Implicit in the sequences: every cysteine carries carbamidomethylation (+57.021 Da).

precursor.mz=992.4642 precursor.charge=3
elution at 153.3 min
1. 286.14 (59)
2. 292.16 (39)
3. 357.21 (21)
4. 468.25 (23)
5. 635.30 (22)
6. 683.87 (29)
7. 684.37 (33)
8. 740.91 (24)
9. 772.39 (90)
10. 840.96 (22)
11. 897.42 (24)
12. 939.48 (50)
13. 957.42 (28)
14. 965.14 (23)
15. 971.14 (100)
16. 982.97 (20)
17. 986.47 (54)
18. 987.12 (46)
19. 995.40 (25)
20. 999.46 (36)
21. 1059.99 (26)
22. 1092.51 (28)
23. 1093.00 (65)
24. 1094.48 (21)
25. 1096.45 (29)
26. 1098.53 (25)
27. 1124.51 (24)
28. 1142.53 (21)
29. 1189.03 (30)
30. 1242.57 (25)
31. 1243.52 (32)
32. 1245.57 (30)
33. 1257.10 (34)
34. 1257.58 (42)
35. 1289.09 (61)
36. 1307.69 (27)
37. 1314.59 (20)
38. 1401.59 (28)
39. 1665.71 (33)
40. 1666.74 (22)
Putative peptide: EGVISLEEGKSM(ox)ETELEVTEGM(ox)RFDK - 90%
Modifications: oxidation on M12 and oxidation on M22
Bonds covered: 8 of 25
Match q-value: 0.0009
Measured neutral mass: 2974.371 Da
Order taken from the database: E1-V3, G9-E17, T19-K26
Annotation: 971.14 parent-CH4SO^3+, 1289.09 y22^2+, 286.14 b3, 986.47 parent-H2O^3+, 999.46 y8, 1257.10 y22-CH4SO^2+, 1189.03 y20^2+, 1245.57 y21^2+, 1092.51 y19-CH4SO^2+, 1059.99 y18^2+, 1098.53 y9, 897.42 y23^3+, 1124.51 y19^2+, 468.25 b5-H2O, 357.21 internal GVIS

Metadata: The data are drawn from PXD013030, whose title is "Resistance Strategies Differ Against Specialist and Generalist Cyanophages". Conditions of this sample: organism: Synechococcus; treatment: cyanophage infection. Cleaved with trypsin. Precursors were fragmented using HCD; instrument: Q Exactive.